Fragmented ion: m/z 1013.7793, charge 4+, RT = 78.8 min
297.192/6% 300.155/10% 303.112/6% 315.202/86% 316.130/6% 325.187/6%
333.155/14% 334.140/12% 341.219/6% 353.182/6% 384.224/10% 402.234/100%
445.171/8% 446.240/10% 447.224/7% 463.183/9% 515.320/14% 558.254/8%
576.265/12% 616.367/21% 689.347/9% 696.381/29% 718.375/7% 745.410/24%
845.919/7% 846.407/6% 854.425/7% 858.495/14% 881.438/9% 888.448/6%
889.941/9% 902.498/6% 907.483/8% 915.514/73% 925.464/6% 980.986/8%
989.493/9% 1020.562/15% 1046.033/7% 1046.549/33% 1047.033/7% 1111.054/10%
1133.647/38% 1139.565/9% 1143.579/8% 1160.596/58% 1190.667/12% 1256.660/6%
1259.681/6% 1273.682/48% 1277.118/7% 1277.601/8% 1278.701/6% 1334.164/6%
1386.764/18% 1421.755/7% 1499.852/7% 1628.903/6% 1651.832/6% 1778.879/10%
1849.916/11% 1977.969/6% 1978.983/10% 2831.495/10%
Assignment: ANFLLHPNLLGSGSNDGAAQIEGFELILNMGLETLSPAK
Conf.: 99%
Modifications: none | Chemical formula: C180H287N47O57S | Calculated monoisotopic mass: 4051.0725 Da | Precursor error: +3.9 ppm | Matched intensity: 87% | Backbone bonds with an ion: 26 of 38 | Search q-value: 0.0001 | Source protein: HDOD domain protein (RIL182_01055, C7G6L0) | Species: Roseburia intestinalis | Measured neutral mass: 4051.088 Da | Order taken from the database: A1-F3, L5-H6, P7-N8, S12-S14, N15-G17, E22-F24, P37-K39
Explained peaks: y4 (402.234); y3 (315.202); y9 (915.514); y11 (1160.596); y12 (1273.682); b10 (1133.647); y10 (1046.549); b6 (696.381); y7 (745.410); y6 (616.367); y13 (1386.764); b9 (1020.562); b3 (333.155); y5 (515.320); y8 (858.495); b11 (1190.667); internal EGF (334.140); b19 (1849.916); b18 (1778.879); b4 (446.240); internal IEG (300.155); y4-H2O (384.224); b20 M+1 (1978.983); b18^2+ (889.941); b20^2+ (989.493); internal EGFE (463.183); b18-NH3^2+ (881.438); b20-NH3^2+ (980.986); y11-NH3 (1143.579); b8 (907.483); y14 (1499.852); b14 (1421.755); internal IEGF (447.224); b21^2+ (1046.033); b25^2+ (1277.118); b17^2+ (854.425); b17-NH3^2+ (845.919); b20 (1977.969); internal NMG (303.112); y3-H2O (297.192); b12-H2O (1259.681); y12-NH3 (1256.660); b19^2+ (925.464); internal NLL (341.219); b3-NH3 (316.130); y15 (1628.903); internal PNL (325.187)

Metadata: The sample was obtained from Roseburia intestinalis L1-82. The sample: strain: L1-82; genome: PRJNA30005; medium: YCFA with 0.5% glucose; time: mid-exponential phase. Protease for the digest: trypsin. Fragmentation: HCD; instrument: Q Exactive.